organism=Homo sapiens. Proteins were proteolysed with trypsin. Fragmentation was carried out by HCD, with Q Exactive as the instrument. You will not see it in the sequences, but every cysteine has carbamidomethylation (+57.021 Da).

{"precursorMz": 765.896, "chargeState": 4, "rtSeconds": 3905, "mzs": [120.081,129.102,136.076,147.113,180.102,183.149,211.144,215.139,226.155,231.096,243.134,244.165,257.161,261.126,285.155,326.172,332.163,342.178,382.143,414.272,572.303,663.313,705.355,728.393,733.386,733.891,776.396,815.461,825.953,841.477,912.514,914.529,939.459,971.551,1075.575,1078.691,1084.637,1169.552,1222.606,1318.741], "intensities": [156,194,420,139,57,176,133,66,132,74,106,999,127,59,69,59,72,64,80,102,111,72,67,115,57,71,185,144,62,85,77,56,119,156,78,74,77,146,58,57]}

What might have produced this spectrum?
LPPFSYAYTELEAIM(+15.99)YALGVGASIKDPK
Conf.: 99%

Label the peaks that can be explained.
147.113 is y1 +K, 244.165 is y2 +P, 180.102 is y3++ +D, 815.461 is y8, 914.529 is y9 +V, 971.551 is y10 +G, 1084.637 is y11 +L, 1318.741 is y13 +YA, 733.386 is y14++ +M(+15.99), 211.144 is b2 +LP, 705.355 is b6, 776.396 is b7 +A, 939.459 is b8 +Y, 1169.552 is b10 +TE, 129.102 is y1-H2O, 226.155 is y2-H2O, 183.149 is a2, 215.139 is int. EL-CO, 231.096 is int. TE, 243.134 is int. EL, 261.126 is int. IM(+15.99), 285.155 is int. GVGA, 332.163 is int. PFS, 342.178 is int. PPF, 382.143 is int. M(+15.99)YA, 663.313 is int. PPFSYA, 120.081 is imm(F), 136.076 is imm(Y), 733.891 is y14++ 13C

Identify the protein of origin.
Peroxisomal multifunctional enzyme type 2 (HSD17B4, P51659), residues 332 to 359.

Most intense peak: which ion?
m/z 244.165 is assigned as y2, that is, the last 2 residues (PK), charge 1+.

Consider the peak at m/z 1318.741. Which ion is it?
The signal at m/z 1318.741 corresponds to y13, namely the last 13 residues (YALGVGASIKDPK), charge 1+.

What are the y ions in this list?
y1, y2, y3, y8, y9, y10, y11, y13 and y14.